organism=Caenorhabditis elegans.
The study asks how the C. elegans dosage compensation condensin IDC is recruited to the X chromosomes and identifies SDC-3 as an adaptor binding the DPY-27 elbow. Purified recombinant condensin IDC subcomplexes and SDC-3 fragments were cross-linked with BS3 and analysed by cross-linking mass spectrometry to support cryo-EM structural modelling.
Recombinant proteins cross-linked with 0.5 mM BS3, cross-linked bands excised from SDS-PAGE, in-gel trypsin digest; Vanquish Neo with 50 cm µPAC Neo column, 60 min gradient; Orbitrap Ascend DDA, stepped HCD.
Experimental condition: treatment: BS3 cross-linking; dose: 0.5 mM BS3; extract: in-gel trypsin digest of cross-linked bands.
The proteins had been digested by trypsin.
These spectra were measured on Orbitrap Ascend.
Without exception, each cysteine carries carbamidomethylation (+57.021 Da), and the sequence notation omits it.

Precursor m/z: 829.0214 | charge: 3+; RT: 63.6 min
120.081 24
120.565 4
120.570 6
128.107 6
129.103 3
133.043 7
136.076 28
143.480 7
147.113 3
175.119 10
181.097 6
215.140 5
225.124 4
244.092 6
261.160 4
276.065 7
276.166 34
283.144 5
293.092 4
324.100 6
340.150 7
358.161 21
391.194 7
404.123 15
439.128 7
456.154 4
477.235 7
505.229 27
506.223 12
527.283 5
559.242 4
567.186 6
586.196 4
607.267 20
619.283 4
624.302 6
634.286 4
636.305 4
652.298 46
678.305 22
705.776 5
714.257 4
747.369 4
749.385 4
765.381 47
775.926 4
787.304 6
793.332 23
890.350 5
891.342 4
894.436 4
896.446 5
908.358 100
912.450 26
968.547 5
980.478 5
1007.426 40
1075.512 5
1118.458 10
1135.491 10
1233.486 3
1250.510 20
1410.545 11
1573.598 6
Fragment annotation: {"175.12": "y1", "276.17": "y2", "391.19": "y3", "506.22": "y4", "607.27": "y5", "678.31": "y6", "793.33": "y7", "908.36": "y8", "1007.43": "y9", "1135.49": "y10", "1250.51": "y11", "1410.55": "y12", "705.78": "y12 2+", "1573.60": "y13", "787.30": "y13 2+", "358.16": "b3", "505.23": "b4", "652.30": "b5", "765.38": "b6", "912.45": "b7", "1075.51": "b8", "890.35": "y8-H2O", "1118.46": "y10-NH3", "559.24": "y10-H2O 2+", "1233.49": "y11-NH3", "225.12": "b2-H2O", "340.15": "b3-H2O", "634.29": "b5-H2O", "747.37": "b6-H2O", "894.44": "b7-H2O", "128.11": "a1", "215.14": "a2", "477.24": "a4", "624.30": "a5", "244.09": "int. DQ", "261.16": "int. FL", "276.07": "int. CD", "324.10": "int. YC", "404.12": "int. CDQ", "439.13": "int. YCD", "567.19": "int. YCDQ", "586.20": "int. FYCD", "120.08": "F immonium", "133.04": "C(cam) immonium", "136.08": "Y immonium"}
Sequence: [Acetyl]-ISDFFLFYCDQVDDATDDTR - fairly confident, 85%
Theoretical neutral mass: 2484.0427 Da | Precursor mass error: -0.1 ppm | Intensity explained: 89% | Bonds covered: 17 of 19 | From protein: Condensin complex subunit 1 (dpy-28, Q9U2M1) | Organism: Caenorhabditis elegans | Measured neutral mass: 2484.042 Da | Order not shown by the fragments: I1-D3